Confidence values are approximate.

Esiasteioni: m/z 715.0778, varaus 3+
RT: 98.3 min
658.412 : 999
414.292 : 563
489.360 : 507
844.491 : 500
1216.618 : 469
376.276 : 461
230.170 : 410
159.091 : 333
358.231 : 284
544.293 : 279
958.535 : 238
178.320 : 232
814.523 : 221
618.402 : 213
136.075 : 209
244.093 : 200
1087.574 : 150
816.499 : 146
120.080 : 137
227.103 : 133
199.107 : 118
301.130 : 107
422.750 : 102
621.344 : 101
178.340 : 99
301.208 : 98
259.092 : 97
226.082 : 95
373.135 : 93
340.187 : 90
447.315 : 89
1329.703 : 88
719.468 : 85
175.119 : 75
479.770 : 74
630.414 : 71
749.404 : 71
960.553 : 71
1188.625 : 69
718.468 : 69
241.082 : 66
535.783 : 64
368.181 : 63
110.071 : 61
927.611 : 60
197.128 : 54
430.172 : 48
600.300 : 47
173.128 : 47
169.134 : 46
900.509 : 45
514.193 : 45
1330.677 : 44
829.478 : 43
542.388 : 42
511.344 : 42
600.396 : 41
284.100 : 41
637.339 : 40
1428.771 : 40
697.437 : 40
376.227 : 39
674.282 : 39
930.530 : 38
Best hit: (tmt)-ALPFWNEEIVPQ(deam)IK(tmt), probability 0.99
PTMs: a TMT 6/10/11-plex tag on the N-terminus, deamidation on Q12 and a TMT 6/10/11-plex tag on K14
Chemical formula: C97[13C]8H161N19[15N]2O26
Share of listed intensity explained: 79%
Bond coverage: 13 of 13
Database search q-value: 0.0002
Ion assignments: y1 (376.276), y2 (489.360), y3 (618.402), y4++ (358.231), y5 (814.523), y6 (927.611), b1 (301.208), b2 (414.292), b3 (511.344), b4 (658.412), b5 (844.491), b6 (958.535), b7 (1087.574), b8 (1216.618), b9 (1329.703), b10 (1428.771), y3-H2O (600.396), a4 (630.414), a5 (816.499), a8 (1188.625), internal VP-CO (169.134), internal VP (197.128), internal PQ(deam)-CO (199.107), internal NE-H2O (226.082), internal PQ(deam) (227.103), internal EE-H2O (241.082), internal NE (244.093), internal EE (259.092), internal WN (301.130), internal PQ(deam)I (340.187), internal NEE (373.135), internal WNE (430.172), internal LPFW (544.293), imm. F (120.080), imm. W (159.091), intact tag (230.170)

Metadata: This sample is of Homo sapiens origin. Conditions of this sample: material: cultured cells. Protease used: trypsin. Tandem mass spectra were obtained on Orbitrap Fusion Lumos by means of HCD fragmentation.